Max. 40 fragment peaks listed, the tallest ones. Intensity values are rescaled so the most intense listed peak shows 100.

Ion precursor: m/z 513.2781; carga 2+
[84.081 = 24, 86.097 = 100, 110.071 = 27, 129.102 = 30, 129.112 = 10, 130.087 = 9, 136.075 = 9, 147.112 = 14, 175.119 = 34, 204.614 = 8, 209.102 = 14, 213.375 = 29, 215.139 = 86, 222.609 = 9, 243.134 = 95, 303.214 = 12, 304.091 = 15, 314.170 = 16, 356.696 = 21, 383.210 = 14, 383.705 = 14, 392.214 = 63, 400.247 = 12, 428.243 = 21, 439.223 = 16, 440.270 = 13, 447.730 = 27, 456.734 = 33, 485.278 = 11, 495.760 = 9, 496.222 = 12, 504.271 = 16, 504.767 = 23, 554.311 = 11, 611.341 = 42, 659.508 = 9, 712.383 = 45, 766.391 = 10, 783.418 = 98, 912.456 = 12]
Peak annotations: 175.119 is y(1); 303.214 is y(2); 440.270 is y(3); 554.311 is y(4); 611.341 is y(5); 712.383 is y(6); 356.696 is y(6)++; 783.418 is y(7); 392.214 is y(7)++; 912.456 is y(8); 456.734 is y(8)++; 243.134 is b(2); 314.170 is b(3); 766.391 is y(7)-NH3; 383.210 is y(7)-H2O++; 383.705 is y(7)-NH3++; 447.730 is y(8)-H2O++; 215.139 is a(2); 504.271 is parent-H2O++; 504.767 is parent-NH3++; 84.081 is imm. K-NH3; 86.097 is imm. L/I; 110.071 is imm. H; 129.112 is imm. R
Proposed sequence: LEATGNHKR [0.99]
Mods: none
Formula: C42H72N16O14
Monoisotopic mass: 1024.5414 Da
Intensity explained: 79%
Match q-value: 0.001
Residues whose order the peaks leave open: none

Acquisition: The origin of the sample is Maribacter sp. MAR_2009_72. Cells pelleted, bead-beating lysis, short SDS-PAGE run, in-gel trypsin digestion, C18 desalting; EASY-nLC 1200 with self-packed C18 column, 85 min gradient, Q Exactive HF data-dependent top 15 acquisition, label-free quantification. Recorded for this sample: strain: MAR_2009_72 (DSM 29384); material: cells; medium: HaHa_100V with 0.3 g/L casamino acids; treatment: galactose; dose: 2 g/L; time: harvest at OD600 0.25. Enzymatic digestion was performed using trypsin. Spectra were recorded on Q Exactive HF using HCD fragmentation.